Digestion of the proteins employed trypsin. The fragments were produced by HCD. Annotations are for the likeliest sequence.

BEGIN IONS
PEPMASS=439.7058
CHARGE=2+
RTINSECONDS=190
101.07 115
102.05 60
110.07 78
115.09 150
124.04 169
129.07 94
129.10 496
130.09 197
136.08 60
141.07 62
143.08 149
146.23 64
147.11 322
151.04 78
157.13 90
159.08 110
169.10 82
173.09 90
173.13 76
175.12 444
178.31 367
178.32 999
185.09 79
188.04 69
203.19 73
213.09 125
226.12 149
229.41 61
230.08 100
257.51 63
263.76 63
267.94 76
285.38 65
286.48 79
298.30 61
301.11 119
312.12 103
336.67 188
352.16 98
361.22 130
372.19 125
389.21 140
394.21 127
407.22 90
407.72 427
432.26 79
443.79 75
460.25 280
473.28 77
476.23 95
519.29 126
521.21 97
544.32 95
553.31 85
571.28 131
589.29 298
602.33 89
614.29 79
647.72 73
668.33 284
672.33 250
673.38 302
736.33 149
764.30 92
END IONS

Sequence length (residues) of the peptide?
The peptide is 8 residues long.

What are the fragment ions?
102.05: imm E
115.09: a2
143.08: b2
175.12: y1
226.12: b3-64
372.19: y3-17
389.21: y3
460.25: y4
571.28: y5-18
589.29: y5
672.33: y6-64
736.33: y6

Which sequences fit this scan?
#1 AAM(ox)EAVDR, high

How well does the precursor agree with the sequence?
The calculated m/z equals 439.7055; accordingly, the error equals +0.8 ppm.

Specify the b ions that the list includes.
b2.

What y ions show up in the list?
y1, y3, y4, y5 and y6.

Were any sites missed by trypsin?
None.